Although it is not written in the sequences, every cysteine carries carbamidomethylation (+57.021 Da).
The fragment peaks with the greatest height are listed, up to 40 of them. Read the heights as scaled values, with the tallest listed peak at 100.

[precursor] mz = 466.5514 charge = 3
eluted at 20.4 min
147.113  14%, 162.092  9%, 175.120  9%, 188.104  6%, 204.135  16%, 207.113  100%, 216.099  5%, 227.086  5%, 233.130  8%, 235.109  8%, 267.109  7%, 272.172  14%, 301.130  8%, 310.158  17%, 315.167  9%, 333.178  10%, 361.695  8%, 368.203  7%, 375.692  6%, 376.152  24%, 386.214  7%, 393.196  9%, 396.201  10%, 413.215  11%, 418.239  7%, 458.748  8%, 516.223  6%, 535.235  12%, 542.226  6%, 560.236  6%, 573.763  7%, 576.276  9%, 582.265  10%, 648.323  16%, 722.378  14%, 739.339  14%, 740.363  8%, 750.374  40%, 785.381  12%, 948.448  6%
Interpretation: SFNTYHLSDEGK
Estimated probability: 99%
PTMs: none
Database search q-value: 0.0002
Measured neutral mass: 1396.632 Da
Stretches of unproven order: S1-F2, N3-T4, S8-D9
Peak assignments: {"147.11": "y1", "204.14": "y2", "333.18": "y3", "535.24": "y5", "648.32": "y6", "785.38": "y7", "393.20": "y7^2", "948.45": "y8", "235.11": "b2", "315.17": "y3-18", "573.76": "y10-17^2", "207.11": "a2", "188.10": "internal NT-28", "216.10": "internal NT", "301.13": "internal YH", "516.22": "internal NTYH"}

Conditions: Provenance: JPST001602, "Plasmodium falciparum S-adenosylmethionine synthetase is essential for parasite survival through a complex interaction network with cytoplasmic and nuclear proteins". The sample: organism: Plasmodium falciparum; strain: NF54; extract: streptavidin pull-down of biotinylated proteins; method: nanoLC-MS/MS Orbitrap Exploris 480 DDA positive mode. Cleaved with trypsin. The data were collected using HCD fragmentation.